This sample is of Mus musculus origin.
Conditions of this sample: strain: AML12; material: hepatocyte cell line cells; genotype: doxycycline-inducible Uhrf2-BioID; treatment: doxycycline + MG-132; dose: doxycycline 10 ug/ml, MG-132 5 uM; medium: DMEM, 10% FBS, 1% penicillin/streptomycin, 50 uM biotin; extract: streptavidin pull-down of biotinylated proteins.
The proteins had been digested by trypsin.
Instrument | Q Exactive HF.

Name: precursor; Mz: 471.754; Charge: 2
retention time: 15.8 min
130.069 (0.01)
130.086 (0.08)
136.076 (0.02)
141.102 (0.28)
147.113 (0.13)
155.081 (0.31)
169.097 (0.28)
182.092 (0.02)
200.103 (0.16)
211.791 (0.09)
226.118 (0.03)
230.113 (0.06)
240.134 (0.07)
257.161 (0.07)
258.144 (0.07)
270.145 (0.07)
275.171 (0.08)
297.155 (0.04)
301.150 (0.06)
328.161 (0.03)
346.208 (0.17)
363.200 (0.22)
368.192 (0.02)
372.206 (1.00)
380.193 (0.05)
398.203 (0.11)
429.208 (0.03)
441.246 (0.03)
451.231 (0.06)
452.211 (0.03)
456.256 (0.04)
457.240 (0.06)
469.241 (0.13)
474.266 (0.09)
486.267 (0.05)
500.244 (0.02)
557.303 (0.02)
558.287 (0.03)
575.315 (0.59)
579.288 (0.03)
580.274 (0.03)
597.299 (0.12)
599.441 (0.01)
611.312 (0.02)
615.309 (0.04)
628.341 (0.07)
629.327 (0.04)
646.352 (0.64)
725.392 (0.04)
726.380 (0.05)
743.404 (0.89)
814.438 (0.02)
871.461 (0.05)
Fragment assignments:
147.11	y1 +K
275.17	y2 +Q
346.21	y3 +A
474.27	y4 +Q
575.32	y5 +T
646.35	y6 +A
743.40	y7 +P
372.21	y7 2+
814.44	y8 +A
871.46	y9 +G
200.10	b3 +AGA
297.16	b4 +P
368.19	b5 +A
469.24	b6 +T
597.30	b7 +Q
130.09	y1-NH3
257.16	y2-H2O
258.14	y2-NH3
456.26	y4-H2O
457.24	y4-NH3
557.30	y5-H2O
558.29	y5-NH3
628.34	y6-H2O
629.33	y6-NH3
725.39	y7-H2O
726.38	y7-NH3
363.20	y7-H2O 2+
182.09	b3-H2O
451.23	b6-H2O
579.29	b7-H2O
580.27	b7-NH3
441.25	a6
141.10	int AP-CO
169.10	int AP
226.12	int GAP
230.11	int TQ
240.13	int APA
270.15	int PAT
301.15	int ATQ
328.16	int QAQ
398.20	int PATQ
429.21	int TQAQ
Top hit: AGAPATQAQK
Confidence in the match: firm, 99%
PTMs: none
Elemental formula: C39H67N13O14
Theoretical neutral mass: 941.4930 Da
Share of listed intensity explained: 90%
Bonds covered: 9 of 9
Order taken from the database: none